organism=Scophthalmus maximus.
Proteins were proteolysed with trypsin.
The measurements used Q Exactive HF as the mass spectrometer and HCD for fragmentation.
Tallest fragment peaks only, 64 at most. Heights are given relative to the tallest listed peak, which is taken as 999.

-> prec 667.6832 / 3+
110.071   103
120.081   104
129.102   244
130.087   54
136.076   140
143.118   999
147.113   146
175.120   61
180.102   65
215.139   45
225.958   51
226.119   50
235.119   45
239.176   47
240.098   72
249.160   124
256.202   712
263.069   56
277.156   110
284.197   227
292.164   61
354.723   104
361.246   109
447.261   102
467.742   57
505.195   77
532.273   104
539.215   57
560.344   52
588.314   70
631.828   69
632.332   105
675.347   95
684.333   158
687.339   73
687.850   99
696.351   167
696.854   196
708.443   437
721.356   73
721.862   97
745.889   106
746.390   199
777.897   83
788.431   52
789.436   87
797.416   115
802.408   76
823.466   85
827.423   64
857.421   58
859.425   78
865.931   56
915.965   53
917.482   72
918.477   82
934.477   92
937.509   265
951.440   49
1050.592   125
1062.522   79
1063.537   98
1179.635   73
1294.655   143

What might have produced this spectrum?
1. [Carbamidomethyl]-ILYLM[Oxidation]DEINDPHLTIK (85%)

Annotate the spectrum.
{"143.118": "a1", "256.202": "a2", "708.443": "y6", "937.509": "y8", "129.102": "y1-18", "284.197": "b2", "147.113": "y1", "1294.655": "y11", "136.076": "imm Y", "1050.592": "y9", "249.160": "internal LY-28", "277.156": "internal LY", "361.246": "y3", "354.723": "y6^2", "110.071": "imm H", "447.261": "b3", "721.862": "y12^2 isotope", "823.466": "y7", "777.897": "y13^2", "859.425": "y14^2", "505.195": "internal LM[Oxidation]DE", "721.356": "y12^2", "1179.635": "y10", "827.423": "y14-64^2", "539.215": "internal YLM[Oxidation]D", "263.069": "internal M[Oxidation]D", "130.087": "y1-17", "915.965": "y15^2", "560.344": "b4", "951.440": "b7", "235.119": "internal PH", "215.139": "internal LT"}

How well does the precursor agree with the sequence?
The calculated m/z comes out at 667.6836, for an error of -0.5 ppm.

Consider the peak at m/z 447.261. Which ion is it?
You are looking at b3 at m/z 447.261, which corresponds to the first 3 residues (ILY), charge 1+.